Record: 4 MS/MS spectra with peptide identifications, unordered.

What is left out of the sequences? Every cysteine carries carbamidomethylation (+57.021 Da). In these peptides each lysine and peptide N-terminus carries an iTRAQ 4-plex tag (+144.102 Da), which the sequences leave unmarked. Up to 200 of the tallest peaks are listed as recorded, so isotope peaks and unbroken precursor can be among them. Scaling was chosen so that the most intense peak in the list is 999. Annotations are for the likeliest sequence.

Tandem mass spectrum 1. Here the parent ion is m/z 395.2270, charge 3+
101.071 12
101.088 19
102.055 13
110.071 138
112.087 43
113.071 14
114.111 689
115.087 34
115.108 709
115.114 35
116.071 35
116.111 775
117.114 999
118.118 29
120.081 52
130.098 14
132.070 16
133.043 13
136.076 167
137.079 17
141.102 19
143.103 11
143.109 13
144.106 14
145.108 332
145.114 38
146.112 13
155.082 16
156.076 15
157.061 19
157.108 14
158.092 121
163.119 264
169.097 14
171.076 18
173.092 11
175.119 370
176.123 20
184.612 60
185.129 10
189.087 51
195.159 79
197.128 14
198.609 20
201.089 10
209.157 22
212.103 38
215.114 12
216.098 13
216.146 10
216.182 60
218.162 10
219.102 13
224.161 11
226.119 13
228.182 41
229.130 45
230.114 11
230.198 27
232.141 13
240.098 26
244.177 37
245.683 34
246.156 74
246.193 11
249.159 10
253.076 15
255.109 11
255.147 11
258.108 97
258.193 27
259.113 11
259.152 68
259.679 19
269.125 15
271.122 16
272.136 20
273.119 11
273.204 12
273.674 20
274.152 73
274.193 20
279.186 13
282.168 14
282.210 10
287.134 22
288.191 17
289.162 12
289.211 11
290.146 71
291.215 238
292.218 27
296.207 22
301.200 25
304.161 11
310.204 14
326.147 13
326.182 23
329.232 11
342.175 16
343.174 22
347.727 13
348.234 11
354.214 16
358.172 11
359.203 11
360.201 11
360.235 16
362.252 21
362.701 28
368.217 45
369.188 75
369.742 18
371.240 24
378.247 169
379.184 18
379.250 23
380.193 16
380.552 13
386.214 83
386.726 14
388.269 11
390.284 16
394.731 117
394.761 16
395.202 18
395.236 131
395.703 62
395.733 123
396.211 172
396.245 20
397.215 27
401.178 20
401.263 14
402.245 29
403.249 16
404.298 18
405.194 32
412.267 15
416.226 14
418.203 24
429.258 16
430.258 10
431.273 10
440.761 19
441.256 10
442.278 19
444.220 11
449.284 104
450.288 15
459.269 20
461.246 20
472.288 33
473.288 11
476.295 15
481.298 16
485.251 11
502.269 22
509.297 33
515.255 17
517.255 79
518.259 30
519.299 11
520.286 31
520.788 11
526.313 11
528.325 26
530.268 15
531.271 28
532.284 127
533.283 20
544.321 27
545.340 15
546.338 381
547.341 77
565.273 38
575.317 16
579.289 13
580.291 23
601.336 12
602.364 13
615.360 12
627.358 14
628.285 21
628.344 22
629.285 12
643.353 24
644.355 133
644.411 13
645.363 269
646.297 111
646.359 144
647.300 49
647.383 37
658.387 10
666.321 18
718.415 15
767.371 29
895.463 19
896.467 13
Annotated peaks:
| m/z | ion |
|---|---|
| 175.119 | y1 +R |
| 304.161 | y2 +E |
| 418.203 | y3 +N |
| 565.273 | y4 +F |
| 666.321 | y5 +T |
| 767.371 | y6 +T |
| 209.157 | b1^2 +K |
| 259.679 | b2^2 +T |
| 310.204 | b3^2 +T |
| 440.761 | b5^2 +FN |
| 157.108 | y1-18 |
| 158.092 | y1-17 |
| 287.134 | y2-17 |
| 401.178 | y3-17 |
| 301.200 | b3-18^2 |
| 102.055 | E immonium |
| 112.087 | R-17 immonium |
| 120.081 | F immonium |
| 145.108 | tag ion |
| 114.111 | reporter |
| 115.108 | reporter |
| 115.114 | reporter |
| 116.111 | reporter |
| 117.114 | reporter |
| 118.118 | reporter isotope |
| 146.112 | tag ion isotope |
| 176.123 | y1 isotope |
ID: KTTFNER
Posterior probability: 0.90
Formula: C46[13C]6H86N14[15N]2O15 | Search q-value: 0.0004 | Residues whose order the peaks leave open: none

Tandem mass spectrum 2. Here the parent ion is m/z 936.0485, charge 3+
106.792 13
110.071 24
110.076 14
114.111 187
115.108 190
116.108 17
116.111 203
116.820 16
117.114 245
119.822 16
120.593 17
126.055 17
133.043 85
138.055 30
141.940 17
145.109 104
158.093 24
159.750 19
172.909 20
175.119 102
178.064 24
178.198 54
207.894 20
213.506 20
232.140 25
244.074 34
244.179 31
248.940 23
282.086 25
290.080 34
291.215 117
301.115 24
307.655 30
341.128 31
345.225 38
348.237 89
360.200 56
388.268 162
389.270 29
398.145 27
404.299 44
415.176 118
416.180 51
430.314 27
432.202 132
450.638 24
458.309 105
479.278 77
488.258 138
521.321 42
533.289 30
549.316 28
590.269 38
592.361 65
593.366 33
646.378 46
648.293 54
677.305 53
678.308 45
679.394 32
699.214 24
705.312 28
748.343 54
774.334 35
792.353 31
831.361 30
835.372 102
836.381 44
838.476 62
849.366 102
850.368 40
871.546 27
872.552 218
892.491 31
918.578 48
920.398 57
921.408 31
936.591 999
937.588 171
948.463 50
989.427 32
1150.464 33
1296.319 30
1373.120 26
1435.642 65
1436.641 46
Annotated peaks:
| m/z | ion |
|---|---|
| 175.119 | y1 +R |
| 432.202 | y3 +PC |
| 590.269 | y5 +GT |
| 677.305 | y6 +S |
| 748.343 | y7 +A |
| 835.372 | y8 +S |
| 948.463 | y9 +L |
| 1435.642 | y13 |
| 360.200 | b3 +GSA |
| 488.258 | b4 +Q |
| 648.293 | b5 +C |
| 705.312 | b6 +G |
| 792.353 | b7 +S |
| 849.366 | b8 +G |
| 920.398 | b9 +A |
| 158.093 | y1-17 |
| 415.176 | y3-17 |
| 774.334 | b7-18 |
| 831.361 | b8-18 |
| 133.043 | C(cam) immonium |
| 145.109 | tag ion |
| 114.111 | reporter |
| 115.108 | reporter |
| 116.108 | reporter |
| 116.111 | reporter |
| 117.114 | reporter |
| 416.180 | y3-17 isotope |
| 678.308 | y6 isotope |
| 836.381 | y8 isotope |
| 850.368 | b8 isotope |
| 921.408 | b9 isotope |
| 1436.641 | y13 isotope |
ID: GSAQCGSGACCMPTCELSASGTPCR
Posterior probability: 0.99
Formula: C103[13C]3H176N35[15N]O41S6 | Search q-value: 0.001 | Residues whose order the peaks leave open: G1-A3, C10-M12, P13-E16, G21-T22, P23-C24

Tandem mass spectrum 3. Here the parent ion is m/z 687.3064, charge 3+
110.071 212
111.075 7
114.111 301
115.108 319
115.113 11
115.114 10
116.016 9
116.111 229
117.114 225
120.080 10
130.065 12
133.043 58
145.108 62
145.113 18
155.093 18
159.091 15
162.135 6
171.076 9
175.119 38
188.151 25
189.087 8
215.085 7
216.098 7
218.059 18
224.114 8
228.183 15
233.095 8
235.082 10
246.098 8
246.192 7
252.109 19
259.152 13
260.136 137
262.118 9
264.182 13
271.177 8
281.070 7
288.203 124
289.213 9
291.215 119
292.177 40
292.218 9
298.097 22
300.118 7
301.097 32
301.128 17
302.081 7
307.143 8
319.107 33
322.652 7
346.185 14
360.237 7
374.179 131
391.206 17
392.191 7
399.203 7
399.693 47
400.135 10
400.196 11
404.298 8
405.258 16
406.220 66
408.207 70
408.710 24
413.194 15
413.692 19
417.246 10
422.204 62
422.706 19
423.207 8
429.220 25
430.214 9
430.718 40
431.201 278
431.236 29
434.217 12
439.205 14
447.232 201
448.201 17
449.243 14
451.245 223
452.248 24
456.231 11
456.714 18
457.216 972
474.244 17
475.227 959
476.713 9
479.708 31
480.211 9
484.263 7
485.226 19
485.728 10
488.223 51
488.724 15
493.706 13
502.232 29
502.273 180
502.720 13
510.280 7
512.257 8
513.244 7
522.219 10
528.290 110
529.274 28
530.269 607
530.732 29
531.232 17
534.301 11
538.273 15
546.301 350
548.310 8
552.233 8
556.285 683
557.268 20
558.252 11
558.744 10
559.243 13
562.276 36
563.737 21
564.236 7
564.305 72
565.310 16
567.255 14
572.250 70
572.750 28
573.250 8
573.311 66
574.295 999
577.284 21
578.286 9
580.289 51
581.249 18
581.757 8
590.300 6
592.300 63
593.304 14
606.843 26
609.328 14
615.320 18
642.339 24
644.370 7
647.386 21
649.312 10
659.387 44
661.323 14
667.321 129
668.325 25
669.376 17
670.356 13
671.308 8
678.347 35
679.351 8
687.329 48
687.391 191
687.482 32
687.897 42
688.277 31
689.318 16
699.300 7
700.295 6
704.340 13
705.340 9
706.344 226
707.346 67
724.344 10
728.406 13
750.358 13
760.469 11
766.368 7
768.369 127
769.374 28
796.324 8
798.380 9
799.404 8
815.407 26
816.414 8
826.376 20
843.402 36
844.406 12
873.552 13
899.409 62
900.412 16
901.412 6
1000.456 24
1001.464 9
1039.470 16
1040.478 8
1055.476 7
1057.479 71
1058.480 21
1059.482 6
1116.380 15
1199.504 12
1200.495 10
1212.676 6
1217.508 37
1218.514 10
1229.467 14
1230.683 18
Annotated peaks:
| m/z | ion |
|---|---|
| 291.215 | y1 +K |
| 451.245 | y2 +C |
| 580.289 | y3 +E |
| 667.321 | y4 +S |
| 768.369 | y5 +T |
| 899.409 | y6 +M |
| 1000.456 | y7 +T |
| 1057.479 | y8 +G |
| 1217.508 | y9 +C |
| 552.233 | y12^3 +WNH |
| 292.177 | b1 +F |
| 406.220 | b2 +N |
| 592.300 | b3 +W |
| 706.344 | b4 +N |
| 843.402 | b5 +H |
| 422.204 | b5^2 |
| 530.732 | b7^2 +CG |
| 581.249 | b8^2 +T |
| 434.217 | y2-17 |
| 562.276 | y3-18 |
| 649.312 | y4-18 |
| 750.358 | y5-18 |
| 1039.470 | y8-18 |
| 1199.504 | y9-18 |
| 574.295 | b3-18 |
| 689.318 | b4-17 |
| 826.376 | b5-17 |
| 413.692 | b5-17^2 |
| 493.706 | b6-17^2 |
| 522.219 | b7-17^2 |
| 572.250 | b8-18^2 |
| 796.324 | b12-18^2 |
| 264.182 | a1 |
| 564.305 | a3 |
| 678.347 | a4 |
| 815.407 | a5 |
| 301.097 | int CGT-18 |
| 319.107 | int CGT |
| 110.071 | H immonium |
| 120.080 | F immonium |
| 133.043 | C(cam) immonium |
| 159.091 | W immonium |
| 145.108 | tag ion |
| 114.111 | reporter |
| 115.108 | reporter |
| 115.113 | reporter |
| 115.114 | reporter |
| 116.111 | reporter |
| 117.114 | reporter |
| 111.075 | H immonium isotope |
| 292.218 | y1 isotope |
| 422.706 | b5^2 isotope |
| 423.207 | b5^2 2nd isotope |
| 452.248 | y2 isotope |
| 531.232 | b7^2 isotope |
| 565.310 | a3 isotope |
| 572.750 | b8-18^2 isotope |
| 573.250 | b8-18^2 2nd isotope |
| 593.304 | b3 isotope |
| 668.325 | y4 isotope |
| 679.351 | a4 isotope |
| 707.346 | b4 isotope |
| 769.374 | y5 isotope |
| 816.414 | a5 isotope |
| 844.406 | b5 isotope |
| 900.412 | y6 isotope |
| 901.412 | y6 2nd isotope |
| 1001.464 | y7 isotope |
| 1040.478 | y8-18 isotope |
| 1058.480 | y8 isotope |
| 1059.482 | y8 2nd isotope |
| 1218.514 | y9 isotope |
ID: FNWNHCGTMTSECK
Posterior probability: 0.99
Formula: C81[13C]6H130N24[15N]2O26S3 | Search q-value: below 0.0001 | Residues whose order the peaks leave open: none

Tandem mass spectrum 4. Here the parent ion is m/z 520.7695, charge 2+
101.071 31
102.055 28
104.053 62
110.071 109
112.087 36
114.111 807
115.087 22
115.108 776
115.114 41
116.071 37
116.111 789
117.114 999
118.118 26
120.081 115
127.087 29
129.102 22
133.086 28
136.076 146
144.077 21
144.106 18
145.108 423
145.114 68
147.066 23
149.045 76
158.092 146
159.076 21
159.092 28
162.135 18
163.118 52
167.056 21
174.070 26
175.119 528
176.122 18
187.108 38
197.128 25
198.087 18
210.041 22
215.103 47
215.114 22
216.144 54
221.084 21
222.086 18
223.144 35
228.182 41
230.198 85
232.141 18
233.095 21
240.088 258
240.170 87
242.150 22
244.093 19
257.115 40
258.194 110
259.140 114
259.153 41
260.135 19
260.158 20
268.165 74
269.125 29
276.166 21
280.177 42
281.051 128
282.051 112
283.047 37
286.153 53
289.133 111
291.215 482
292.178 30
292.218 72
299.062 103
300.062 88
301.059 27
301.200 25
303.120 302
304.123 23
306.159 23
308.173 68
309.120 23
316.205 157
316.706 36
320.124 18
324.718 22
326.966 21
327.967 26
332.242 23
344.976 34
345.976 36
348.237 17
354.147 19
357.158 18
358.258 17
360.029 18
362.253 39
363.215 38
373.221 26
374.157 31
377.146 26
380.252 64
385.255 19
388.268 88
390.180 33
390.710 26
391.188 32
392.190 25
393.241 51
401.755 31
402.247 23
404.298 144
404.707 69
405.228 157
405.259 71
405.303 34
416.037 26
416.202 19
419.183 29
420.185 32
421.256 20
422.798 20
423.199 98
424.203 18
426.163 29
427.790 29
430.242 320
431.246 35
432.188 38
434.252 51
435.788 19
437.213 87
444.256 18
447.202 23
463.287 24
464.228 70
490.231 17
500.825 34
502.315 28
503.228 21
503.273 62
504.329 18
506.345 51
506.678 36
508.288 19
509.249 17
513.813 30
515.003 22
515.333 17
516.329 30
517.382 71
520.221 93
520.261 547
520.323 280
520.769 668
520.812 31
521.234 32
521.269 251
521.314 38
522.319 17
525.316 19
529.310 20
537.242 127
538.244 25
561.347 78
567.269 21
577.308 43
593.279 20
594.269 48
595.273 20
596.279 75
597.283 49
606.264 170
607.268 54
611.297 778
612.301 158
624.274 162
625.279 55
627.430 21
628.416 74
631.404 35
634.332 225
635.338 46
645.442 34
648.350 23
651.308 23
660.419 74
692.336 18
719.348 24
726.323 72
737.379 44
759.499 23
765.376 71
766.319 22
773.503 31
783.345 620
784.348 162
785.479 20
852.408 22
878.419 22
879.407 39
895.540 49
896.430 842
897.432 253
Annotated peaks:
| m/z | ion |
|---|---|
| 175.119 | y1 +R |
| 276.166 | y2 +T |
| 464.228 | y4 +GM |
| 611.297 | y5 +F |
| 726.323 | y6 +D |
| 783.345 | y7 +G |
| 258.194 | b1 +I |
| 430.242 | b3 +GD |
| 577.308 | b4 +F |
| 634.332 | b5 +G |
| 765.376 | b6 +M |
| 158.092 | y1-17 |
| 259.140 | y2-17 |
| 390.180 | y3-17 |
| 447.202 | y4-17 |
| 594.269 | y5-17 |
| 766.319 | y7-17 |
| 230.198 | a1 |
| 402.247 | a3 |
| 737.379 | a6 |
| 520.769 | prec^2 |
| 320.124 | int GDF |
| 377.146 | int GDFG |
| 104.053 | M immonium |
| 112.087 | R-17 immonium |
| 120.081 | F immonium |
| 145.108 | tag ion |
| 114.111 | reporter |
| 115.108 | reporter |
| 115.114 | reporter |
| 116.111 | reporter |
| 117.114 | reporter |
| 118.118 | reporter isotope |
| 176.122 | y1 isotope |
| 431.246 | b3 isotope |
| 521.269 | prec^2 isotope |
| 595.273 | y5-17 isotope |
| 612.301 | y5 isotope |
| 635.338 | b5 isotope |
| 784.348 | y7 isotope |
ID: IGDFGMTR
Posterior probability: 0.99
Formula: C42[13C]3H73N12[15N]O13S | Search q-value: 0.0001 | Residues whose order the peaks leave open: none

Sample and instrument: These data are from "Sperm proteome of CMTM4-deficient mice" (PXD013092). The sample comes from Mus musculus. Recorded for this sample: material: sperm; itraq mix: Cmtm4 knockout and wild type. enzyme=trypsin. Spectra were acquired on Q Exactive.